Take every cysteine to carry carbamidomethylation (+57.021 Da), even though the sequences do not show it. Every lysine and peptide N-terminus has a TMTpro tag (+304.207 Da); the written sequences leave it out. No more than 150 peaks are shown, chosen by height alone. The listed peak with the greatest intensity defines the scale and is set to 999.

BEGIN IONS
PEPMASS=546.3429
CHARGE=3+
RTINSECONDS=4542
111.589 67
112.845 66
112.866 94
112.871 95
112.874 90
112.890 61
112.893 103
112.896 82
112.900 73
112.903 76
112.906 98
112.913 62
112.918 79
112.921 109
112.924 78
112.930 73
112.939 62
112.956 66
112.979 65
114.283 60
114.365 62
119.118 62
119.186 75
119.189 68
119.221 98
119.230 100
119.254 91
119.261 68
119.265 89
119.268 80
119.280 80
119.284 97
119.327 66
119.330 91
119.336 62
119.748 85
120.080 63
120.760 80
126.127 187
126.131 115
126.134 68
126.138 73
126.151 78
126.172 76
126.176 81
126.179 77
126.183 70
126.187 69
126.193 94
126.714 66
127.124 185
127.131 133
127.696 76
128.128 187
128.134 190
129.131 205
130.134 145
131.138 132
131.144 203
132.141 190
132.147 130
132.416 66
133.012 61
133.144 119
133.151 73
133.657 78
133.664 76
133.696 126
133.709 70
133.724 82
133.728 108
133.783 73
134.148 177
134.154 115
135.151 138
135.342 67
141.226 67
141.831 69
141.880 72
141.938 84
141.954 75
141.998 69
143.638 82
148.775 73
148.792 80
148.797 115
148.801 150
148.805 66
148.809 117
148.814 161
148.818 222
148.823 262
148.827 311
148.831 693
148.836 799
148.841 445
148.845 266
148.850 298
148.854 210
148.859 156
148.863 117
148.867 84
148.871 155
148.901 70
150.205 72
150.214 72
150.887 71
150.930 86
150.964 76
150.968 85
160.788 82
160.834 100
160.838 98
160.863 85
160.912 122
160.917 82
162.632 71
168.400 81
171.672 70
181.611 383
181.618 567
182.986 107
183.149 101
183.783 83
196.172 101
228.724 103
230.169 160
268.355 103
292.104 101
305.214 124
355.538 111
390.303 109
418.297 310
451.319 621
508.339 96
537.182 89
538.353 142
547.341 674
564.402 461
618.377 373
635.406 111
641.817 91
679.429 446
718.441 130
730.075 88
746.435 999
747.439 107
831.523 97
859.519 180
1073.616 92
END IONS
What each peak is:
m/z 451.319: y1
m/z 564.402: y2
m/z 679.429: y3
m/z 418.297: b1
m/z 618.377: b3
m/z 746.435: b4
m/z 859.519: b5
m/z 1073.616: b7
m/z 390.303: a1
m/z 718.441: a4
m/z 831.523: a5
m/z 305.214: cleaved tag
m/z 126.127: reporter ion
m/z 126.131: reporter ion
m/z 126.134: reporter ion
m/z 127.124: reporter ion
m/z 127.131: reporter ion
m/z 128.128: reporter ion
m/z 128.134: reporter ion
m/z 129.131: reporter ion
m/z 130.134: reporter ion
m/z 131.138: reporter ion
m/z 131.144: reporter ion
m/z 132.141: reporter ion
m/z 132.147: reporter ion
m/z 133.144: reporter ion
m/z 133.151: reporter ion
m/z 134.148: reporter ion
m/z 134.154: reporter ion
m/z 135.151: reporter ion
m/z 747.439: b4 isotope
First choice: LEAQLVDLK
Conf.: 0.99
Mods: only the fixed ones | Explained intensity: 32% | Bond coverage: 7 of 8 | Taxon: Homo sapiens | Precursor neutral mass: 1636.007 Da | Order not shown by the fragments: E2-A3

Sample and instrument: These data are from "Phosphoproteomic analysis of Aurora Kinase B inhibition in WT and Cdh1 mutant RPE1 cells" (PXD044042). Biological source: Homo sapiens. Sample details: strain: RPE1; material: cells; tmt mix: wild type and Cdh1 mutant, barasertib and untreated. The digesting enzyme was trypsin. Spectra from Orbitrap Eclipse, fragmentation method HCD.